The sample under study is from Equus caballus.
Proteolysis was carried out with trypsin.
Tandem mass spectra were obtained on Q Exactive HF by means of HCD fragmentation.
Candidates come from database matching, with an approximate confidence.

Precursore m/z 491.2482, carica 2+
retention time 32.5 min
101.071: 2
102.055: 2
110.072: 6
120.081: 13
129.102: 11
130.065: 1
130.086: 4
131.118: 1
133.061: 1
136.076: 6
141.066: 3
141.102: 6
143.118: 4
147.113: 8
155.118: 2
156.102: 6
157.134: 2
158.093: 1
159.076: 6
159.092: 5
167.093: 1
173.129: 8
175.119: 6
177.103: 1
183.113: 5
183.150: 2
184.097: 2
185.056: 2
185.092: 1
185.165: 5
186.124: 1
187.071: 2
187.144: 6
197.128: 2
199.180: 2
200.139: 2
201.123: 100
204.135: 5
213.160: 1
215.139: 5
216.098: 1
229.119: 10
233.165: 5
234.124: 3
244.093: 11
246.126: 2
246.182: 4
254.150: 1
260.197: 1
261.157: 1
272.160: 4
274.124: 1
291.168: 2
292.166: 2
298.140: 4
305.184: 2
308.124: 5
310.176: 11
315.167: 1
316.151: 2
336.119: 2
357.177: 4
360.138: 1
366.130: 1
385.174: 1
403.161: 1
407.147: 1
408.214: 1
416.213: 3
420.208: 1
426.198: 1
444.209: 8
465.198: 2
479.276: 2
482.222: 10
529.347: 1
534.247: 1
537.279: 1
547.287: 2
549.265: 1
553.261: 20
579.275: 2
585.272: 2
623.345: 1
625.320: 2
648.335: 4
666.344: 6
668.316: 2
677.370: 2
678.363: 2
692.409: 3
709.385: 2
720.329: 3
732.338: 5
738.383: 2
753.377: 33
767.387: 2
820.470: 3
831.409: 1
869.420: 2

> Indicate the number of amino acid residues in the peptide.
Number of residues: 8.

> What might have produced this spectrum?
DISLAD[+57.0215]YK
Confidence: 90%
Other possibilities: none

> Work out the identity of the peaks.
129.102: y1-H2O | 130.086: y1-NH3 | 136.076: Imm-Y | 147.113: y1 | 201.123: a2 | 216.098: internal-AD[+57.0215]-CO | 229.119: b2 | 244.093: internal-AD[+57.0215] | 254.150: internal-SLA-H2O | 272.160: internal-SLA | 292.166: y2-H2O | 298.140: b3-H2O | 308.124: internal-D[+57.0215]Y-CO | 310.176: y2 | 316.151: b3 | 336.119: internal-D[+57.0215]Y | 357.177: internal-LAD[+57.0215] | 444.209: internal-SLAD[+57.0215] | 465.198: y3-NH3 | 482.222: y3 | 553.261: y4 | 648.335: y5-H2O | 666.344: y5 | 753.377: y6

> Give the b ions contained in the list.
b2 and b3.

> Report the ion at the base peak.
The peak at m/z 201.123 is assigned to a2, which represents the first 2 residues (DI), charge 1+, minus CO.

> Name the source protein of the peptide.
Peroxiredoxin-1 (PRDX1, F6S6J4), residues 28 to 35.

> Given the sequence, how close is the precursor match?
Calculated m/z 491.2480 implies an error of +0.4 ppm.